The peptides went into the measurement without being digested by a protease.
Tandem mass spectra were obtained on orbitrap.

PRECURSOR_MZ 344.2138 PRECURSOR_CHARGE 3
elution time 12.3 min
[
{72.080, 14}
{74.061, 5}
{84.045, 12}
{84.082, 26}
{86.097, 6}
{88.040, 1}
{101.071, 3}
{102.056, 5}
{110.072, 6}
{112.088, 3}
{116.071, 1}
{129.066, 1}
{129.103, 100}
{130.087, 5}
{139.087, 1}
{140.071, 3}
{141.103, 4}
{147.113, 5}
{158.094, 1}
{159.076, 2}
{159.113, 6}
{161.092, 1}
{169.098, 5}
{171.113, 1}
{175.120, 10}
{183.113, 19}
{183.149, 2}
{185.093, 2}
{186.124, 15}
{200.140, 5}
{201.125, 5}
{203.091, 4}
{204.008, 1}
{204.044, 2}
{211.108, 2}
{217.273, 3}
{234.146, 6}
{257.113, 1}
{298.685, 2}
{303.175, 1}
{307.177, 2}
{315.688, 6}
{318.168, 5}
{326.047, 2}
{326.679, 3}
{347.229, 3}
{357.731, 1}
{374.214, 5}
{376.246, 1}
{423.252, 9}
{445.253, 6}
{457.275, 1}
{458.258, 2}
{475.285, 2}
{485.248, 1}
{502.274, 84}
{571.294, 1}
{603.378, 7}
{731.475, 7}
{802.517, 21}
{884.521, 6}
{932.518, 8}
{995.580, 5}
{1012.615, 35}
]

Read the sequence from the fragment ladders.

Precursor m/z 344.2138 at 3+ works out to 1029.620 Da neutral mass.

y series, read from the C-terminus, beginning at water plus a proton (19.018):
y1 147.113: +128.095 = K
y2 234.146: +87.033 = S
y3 347.229: +113.083 = L/I
y4 475.285: +128.056 = Q
y5 603.378: +128.093 = K
y6 731.475: +128.097 = K
y7 802.517: +71.042 = A
Subtract the last y ion from the whole peptide (MH+): 228.11 = tentatively D + L/I, or E + V, or M + P, order unknown

Sequence with mass gaps: [228.11]AKKQLSK. L is written for L/I.

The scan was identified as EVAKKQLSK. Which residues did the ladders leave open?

228.11 = EV (calculated 228.111)
The peptide's calculated mass is 1029.618 Da.

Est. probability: 99%
Peak identities:
129.10,y1-H2O
84.08,Imm-K-NH3
802.52,y7
72.08,Imm-V
84.05,Imm-E-H2O
731.48,y6
603.38,y5
884.52,b8
86.10,Imm-L/I
234.15,y2
147.11,y1
201.13,a2
130.09,y1-NH3
74.06,y1 2+
102.06,a1
101.07,Imm-Q
347.23,y3
475.29,y4
458.26,y4-NH3
211.11,b2-H2O
357.73,y6-NH3 2+
457.28,y4-H2O